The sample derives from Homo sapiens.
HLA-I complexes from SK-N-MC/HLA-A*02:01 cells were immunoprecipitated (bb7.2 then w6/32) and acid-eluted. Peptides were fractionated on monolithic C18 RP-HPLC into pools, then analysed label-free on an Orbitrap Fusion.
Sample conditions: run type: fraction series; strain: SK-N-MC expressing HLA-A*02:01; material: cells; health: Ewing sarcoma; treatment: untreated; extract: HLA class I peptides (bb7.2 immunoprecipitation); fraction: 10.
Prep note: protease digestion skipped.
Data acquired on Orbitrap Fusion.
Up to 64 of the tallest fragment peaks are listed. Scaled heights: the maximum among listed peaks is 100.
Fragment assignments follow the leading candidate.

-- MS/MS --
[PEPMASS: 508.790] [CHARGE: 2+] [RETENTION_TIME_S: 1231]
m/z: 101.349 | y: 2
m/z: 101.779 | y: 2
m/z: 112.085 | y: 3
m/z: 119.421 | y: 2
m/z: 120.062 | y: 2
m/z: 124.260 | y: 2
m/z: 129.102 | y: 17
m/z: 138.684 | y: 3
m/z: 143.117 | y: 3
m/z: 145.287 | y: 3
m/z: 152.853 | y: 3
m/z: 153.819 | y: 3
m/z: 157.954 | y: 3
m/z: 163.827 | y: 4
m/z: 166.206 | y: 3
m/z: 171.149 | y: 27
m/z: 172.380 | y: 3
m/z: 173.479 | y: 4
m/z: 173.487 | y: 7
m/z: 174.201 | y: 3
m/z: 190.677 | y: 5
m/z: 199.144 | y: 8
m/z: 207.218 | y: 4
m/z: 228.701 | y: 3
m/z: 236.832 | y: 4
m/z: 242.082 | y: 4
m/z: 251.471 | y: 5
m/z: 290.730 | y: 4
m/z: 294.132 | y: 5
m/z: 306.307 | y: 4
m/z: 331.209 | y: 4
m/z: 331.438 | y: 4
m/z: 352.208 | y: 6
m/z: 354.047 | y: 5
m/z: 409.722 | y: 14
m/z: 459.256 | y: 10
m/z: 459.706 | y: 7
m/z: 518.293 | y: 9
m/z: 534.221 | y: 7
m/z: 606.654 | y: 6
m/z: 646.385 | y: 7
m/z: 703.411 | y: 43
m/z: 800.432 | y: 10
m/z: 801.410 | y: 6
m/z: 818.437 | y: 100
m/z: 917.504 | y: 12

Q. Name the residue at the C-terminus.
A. The residue is leucine or isoleucine (L/I).

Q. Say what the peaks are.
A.
ion	m/z
immonium R-NH3	112.085
a2	171.149
b2	199.144
y6++	352.208
y7++	409.722
y8++	459.256
y4	518.293
y5	646.385
y6	703.411
y7-H2O	800.432
y7-NH3	801.410
y7	818.437
y8	917.504

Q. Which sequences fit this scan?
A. VVDGKERTL
Match confidence: very strong